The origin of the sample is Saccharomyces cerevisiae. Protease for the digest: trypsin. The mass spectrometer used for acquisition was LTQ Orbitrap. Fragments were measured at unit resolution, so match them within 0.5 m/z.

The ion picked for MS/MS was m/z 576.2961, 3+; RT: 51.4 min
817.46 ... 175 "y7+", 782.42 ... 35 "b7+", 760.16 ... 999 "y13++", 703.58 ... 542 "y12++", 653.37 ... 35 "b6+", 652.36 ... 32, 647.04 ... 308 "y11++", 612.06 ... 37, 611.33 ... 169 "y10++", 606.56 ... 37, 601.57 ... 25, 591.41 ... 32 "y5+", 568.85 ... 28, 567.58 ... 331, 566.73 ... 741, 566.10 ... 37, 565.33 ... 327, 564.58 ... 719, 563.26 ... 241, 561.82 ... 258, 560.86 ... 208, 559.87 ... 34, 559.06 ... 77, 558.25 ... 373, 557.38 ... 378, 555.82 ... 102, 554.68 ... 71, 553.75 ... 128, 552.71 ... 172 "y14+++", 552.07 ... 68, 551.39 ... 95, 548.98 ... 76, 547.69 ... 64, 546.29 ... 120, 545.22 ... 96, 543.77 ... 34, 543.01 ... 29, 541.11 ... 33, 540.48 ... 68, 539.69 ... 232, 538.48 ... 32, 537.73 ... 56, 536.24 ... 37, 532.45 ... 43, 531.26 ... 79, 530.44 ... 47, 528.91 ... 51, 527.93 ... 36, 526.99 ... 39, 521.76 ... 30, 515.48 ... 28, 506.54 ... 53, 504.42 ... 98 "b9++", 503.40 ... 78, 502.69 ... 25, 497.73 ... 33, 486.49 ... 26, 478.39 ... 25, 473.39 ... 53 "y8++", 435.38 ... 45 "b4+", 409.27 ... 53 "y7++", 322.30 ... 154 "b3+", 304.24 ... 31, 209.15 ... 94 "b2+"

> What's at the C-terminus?
Residue: arginine (R).

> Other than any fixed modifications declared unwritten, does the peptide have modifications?
Reportable modification: yes; carbamidomethylation on C11.

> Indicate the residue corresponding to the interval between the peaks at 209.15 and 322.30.
Here the gap is 113.15, a match for leucine or isoleucine (L/I) with its residue mass of 113.08.

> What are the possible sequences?
AHLLAFEKPEC(cam)AGQR (0.99)

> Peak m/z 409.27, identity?
Ion: y7++. m/z: 409.27. Corresponds to the last 7 residues (PECAGQR), charge 2+.

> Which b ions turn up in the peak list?
b2, b3, b4, b6, b7 and b9.

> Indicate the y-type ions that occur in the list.
y5, y7, y8, y10, y11, y12, y13 and y14.

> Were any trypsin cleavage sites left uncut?
None present.